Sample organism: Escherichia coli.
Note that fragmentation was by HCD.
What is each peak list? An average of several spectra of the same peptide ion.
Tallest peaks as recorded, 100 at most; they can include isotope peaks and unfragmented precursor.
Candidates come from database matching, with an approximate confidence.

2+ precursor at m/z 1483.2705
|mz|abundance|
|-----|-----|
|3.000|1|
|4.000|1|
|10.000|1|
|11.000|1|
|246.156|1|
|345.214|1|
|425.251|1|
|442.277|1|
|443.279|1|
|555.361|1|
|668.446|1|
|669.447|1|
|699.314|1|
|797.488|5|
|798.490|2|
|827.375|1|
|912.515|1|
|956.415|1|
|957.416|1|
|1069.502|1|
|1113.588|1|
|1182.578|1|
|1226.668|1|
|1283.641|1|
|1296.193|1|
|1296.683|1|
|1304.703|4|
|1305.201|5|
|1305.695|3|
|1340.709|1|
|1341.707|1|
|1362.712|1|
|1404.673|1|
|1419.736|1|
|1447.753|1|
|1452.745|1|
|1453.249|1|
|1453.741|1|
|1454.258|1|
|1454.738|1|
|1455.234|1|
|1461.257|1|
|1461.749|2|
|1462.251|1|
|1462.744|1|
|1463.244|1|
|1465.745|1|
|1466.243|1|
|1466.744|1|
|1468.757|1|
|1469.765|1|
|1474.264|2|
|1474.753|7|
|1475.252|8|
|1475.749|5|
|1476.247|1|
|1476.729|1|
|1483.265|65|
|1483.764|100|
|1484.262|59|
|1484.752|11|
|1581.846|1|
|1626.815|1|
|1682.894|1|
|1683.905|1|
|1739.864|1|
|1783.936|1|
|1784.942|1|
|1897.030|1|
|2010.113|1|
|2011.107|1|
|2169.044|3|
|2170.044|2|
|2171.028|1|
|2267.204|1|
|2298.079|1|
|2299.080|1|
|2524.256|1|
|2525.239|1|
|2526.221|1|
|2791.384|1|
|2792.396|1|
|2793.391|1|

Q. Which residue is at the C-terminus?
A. Arginine [R].

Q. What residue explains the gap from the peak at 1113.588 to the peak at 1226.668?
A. The difference is 113.080, which corresponds to leucine or isoleucine (L/I), residue mass 113.084.

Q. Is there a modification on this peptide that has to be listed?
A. No, there is none to report.

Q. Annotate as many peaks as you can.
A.
246.16	y2
425.25	y4-NH3
442.28	y4
443.28	y4 isotope
555.36	y5
668.45	y6
669.45	y6 isotope
699.31	b7
797.49	y7
798.49	y7 isotope
827.38	b8
912.52	y8
956.42	b9
957.42	b9 isotope
1069.50	b10
1113.59	y10
1182.58	b11
1226.67	y11
1283.64	b12
1296.19	y23-NH3²⁺
1296.68	y23-NH3²⁺ isotope
1304.70	y23²⁺
1305.20	y23²⁺ isotope
1305.70	y23²⁺ 2nd isotope
1340.71	y12
1341.71	y12 isotope
1447.75	y26²⁺
1468.76	y13
1469.77	y13 isotope
1474.26	parent-H2O²⁺
1474.75	parent-NH3²⁺
1475.25	parent-NH3²⁺ isotope
1475.75	parent-NH3²⁺ 2nd isotope
1476.25	parent-NH3²⁺ 3rd isotope
1483.27	parent²⁺
1483.76	parent²⁺ isotope
1484.26	parent²⁺ 2nd isotope
1484.75	parent²⁺ 3rd isotope
1581.85	y14
1682.89	y15
1683.91	y15 isotope
1739.86	b16
1783.94	y16
1784.94	y16 isotope
1897.03	y17
2010.11	y18
2011.11	y18 isotope
2169.04	b20
2170.04	b20 isotope
2171.03	b20 2nd isotope
2267.20	y20
2298.08	b21
2299.08	b21 isotope
2524.26	b23
2525.24	b23 isotope
2526.22	b23 2nd isotope
2791.38	b26
2792.40	b26 isotope
2793.39	b26 2nd isotope

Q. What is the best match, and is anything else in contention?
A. AGNDANRQELLTTLQNLSNDELLPVAR
Match probability: 99%

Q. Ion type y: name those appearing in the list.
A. y2, y4, y5, y6, y7, y8, y10, y11, y12, y13, y14, y15, y16, y17, y18, y20, y23 and y26.

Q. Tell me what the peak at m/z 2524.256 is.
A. Ion b23 is the peak at m/z 2524.256: the first 23 residues (AGNDANRQELLTTLQNLSNDELL), charge 1+.

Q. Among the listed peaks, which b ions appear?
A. b7, b8, b9, b10, b11, b12, b16, b20, b21, b23 and b26.